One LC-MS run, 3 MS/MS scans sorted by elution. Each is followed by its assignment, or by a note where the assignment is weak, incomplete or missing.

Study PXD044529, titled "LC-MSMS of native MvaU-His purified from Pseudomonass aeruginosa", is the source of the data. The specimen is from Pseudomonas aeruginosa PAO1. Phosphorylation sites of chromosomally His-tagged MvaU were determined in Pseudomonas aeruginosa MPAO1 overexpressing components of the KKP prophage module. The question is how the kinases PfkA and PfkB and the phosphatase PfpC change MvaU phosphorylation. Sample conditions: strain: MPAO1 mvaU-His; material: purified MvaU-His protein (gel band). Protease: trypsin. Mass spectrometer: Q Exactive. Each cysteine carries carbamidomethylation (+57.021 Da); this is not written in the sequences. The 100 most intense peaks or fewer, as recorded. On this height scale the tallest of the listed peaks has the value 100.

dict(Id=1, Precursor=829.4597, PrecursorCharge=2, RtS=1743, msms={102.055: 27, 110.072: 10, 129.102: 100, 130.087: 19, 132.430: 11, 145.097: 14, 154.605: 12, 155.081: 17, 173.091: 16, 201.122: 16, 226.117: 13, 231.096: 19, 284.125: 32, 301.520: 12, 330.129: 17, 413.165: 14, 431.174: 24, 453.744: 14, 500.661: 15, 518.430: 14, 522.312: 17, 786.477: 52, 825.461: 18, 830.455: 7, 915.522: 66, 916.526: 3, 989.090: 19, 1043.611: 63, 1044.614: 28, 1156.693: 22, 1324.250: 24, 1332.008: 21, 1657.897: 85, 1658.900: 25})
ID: ATEEAIKELQERLK
Probability correct: 0.90
Alternative assignments: none found
Mods: none
Share of listed intensity explained: 76%
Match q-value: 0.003
Explained peaks:
m/z 102.055: imm E
m/z 129.102: y1-H2O
m/z 130.087: y1-NH3
m/z 145.097: a2
m/z 155.081: b2-H2O
m/z 173.091: b2
m/z 231.096: TE internal
m/z 284.125: b3-H2O
m/z 330.129: EEA internal
m/z 413.165: b4-H2O
m/z 431.174: b4
m/z 522.312: y8 2+
m/z 786.477: y6
m/z 915.522: y7
m/z 916.526: y7 M+1
m/z 1043.611: y8
m/z 1044.614: y8 M+1
m/z 1156.693: y9
m/z 1657.897: precursor
m/z 1658.900: precursor M+1

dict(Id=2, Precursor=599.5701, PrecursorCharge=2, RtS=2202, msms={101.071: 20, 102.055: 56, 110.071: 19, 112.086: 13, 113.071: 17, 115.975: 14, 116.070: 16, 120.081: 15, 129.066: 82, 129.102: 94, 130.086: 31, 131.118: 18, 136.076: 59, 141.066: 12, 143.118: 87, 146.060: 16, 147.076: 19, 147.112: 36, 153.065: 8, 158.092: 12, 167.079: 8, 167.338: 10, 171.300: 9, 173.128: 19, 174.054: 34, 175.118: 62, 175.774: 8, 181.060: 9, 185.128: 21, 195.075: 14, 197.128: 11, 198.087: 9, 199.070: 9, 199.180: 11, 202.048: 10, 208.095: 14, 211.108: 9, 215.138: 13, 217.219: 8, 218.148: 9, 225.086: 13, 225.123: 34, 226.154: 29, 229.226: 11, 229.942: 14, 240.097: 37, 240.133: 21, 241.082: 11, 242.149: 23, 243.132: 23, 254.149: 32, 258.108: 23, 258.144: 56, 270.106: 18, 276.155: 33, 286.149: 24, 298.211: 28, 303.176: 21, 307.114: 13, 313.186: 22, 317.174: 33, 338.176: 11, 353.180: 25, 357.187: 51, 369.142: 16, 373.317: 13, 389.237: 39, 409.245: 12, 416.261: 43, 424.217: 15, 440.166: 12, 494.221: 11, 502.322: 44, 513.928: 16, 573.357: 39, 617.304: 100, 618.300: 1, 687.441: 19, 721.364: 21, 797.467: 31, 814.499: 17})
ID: unknown

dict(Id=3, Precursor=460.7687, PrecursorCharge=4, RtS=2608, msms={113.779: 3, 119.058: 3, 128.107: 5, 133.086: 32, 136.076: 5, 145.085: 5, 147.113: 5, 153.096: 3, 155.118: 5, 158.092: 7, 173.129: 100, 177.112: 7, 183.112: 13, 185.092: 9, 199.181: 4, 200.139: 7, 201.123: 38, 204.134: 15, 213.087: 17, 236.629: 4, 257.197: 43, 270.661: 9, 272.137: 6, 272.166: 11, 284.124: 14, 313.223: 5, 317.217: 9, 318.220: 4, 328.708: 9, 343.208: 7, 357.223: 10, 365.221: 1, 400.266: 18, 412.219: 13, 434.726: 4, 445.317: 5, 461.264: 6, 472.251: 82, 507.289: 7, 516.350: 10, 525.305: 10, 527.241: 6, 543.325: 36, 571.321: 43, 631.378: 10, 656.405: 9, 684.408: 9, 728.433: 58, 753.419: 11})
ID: SLRDVISLLDPDAKIGK
Probability correct: 0.99
Alternative assignments: none found
Mods: none
Share of listed intensity explained: 73%
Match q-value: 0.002
Explained peaks:
m/z 147.113: y1
m/z 173.129: a2
m/z 183.112: b2-H2O
m/z 185.092: DP-CO internal
m/z 200.139: AK internal
m/z 201.123: b2
m/z 204.134: y2
m/z 213.087: DP internal
m/z 236.629: b4 2+
m/z 272.137: RD internal
m/z 284.124: PDA internal
m/z 313.223: AKI internal
m/z 317.217: y3
m/z 318.220: y3 M+1
m/z 357.223: b3
m/z 412.219: PDAK internal
m/z 445.317: y4
m/z 472.251: b4
m/z 516.350: y5
m/z 525.305: PDAKI internal
m/z 543.325: a5
m/z 571.321: b5
m/z 631.378: y6
m/z 656.405: a6
m/z 684.408: b6
m/z 728.433: y7
m/z 753.419: b7-H2O